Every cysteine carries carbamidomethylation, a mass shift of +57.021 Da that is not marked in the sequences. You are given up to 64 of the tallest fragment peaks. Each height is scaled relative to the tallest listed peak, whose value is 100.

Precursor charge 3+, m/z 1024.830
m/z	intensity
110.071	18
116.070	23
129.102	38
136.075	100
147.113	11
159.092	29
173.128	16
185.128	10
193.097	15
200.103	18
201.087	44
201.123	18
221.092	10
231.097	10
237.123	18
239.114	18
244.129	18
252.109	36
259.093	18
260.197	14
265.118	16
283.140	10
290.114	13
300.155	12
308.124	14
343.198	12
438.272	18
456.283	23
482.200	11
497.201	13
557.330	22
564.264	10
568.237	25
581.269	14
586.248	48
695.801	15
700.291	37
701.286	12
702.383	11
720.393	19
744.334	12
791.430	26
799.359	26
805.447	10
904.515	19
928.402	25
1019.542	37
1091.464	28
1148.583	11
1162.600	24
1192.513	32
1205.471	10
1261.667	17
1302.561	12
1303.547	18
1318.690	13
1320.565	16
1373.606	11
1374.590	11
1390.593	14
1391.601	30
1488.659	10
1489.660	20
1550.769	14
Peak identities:
y5 586.248
y6 +N 700.291
y7 +V 799.359
y8 +E 928.402
y9 +Y 1091.464
y10 +T 1192.513
y11 +Q 1320.565
y12 +A 1391.601
b3 +VDK 343.198
b4 +L 456.283
b5 +T 557.330
b6 +Y 720.393
b7 +A 791.430
b8 +L 904.515
b9 +D 1019.542
b10 +E(+14.02) 1162.600
b11 +V 1261.667
b12 +G 1318.690
y2-H2O 201.087
y5-H2O 568.237
y11-H2O 1302.561
y11-NH3 1303.547
y12-H2O 1373.606
y12-NH3 1374.590
y13-NH3²⁺ 744.334
b4-H2O 438.272
b6-H2O 702.383
b14-H2O 1550.769
int SI-CO 173.128
int AL 185.128
int GY-CO 193.097
int AQ 200.103
int SI 201.123
int GY 221.092
int TE 231.097
int TY-CO 237.123
int HT 239.114
int DK 244.129
int NH 252.109
int DE(+14.02) 259.093
int TY 265.118
int GYS-H2O 290.114
int ALD 300.155
int GYS 308.124
int NHTE 482.200
int HTEE 497.201
immonium H 110.071
immonium Y 136.075
Best candidate: VDKLTYALDE(+14.02)VGYSIAQTYEVNHTEEA (very likely)
Modifications: methylation on E10
Formula: C136H206N32O49
Theoretical neutral mass: 3071.4611 Da
Intensity explained: 80%
Measured neutral mass: 3071.468 Da
Order taken from the database: V1-K3, Y13-I15, H23-A27

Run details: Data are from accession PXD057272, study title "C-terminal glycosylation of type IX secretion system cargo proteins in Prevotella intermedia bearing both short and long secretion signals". The sample originates from Prevotella intermedia ATCC 25611 = DSM 20706. The protease here was trypsin. Spectrometer: Orbitrap Fusion Lumos.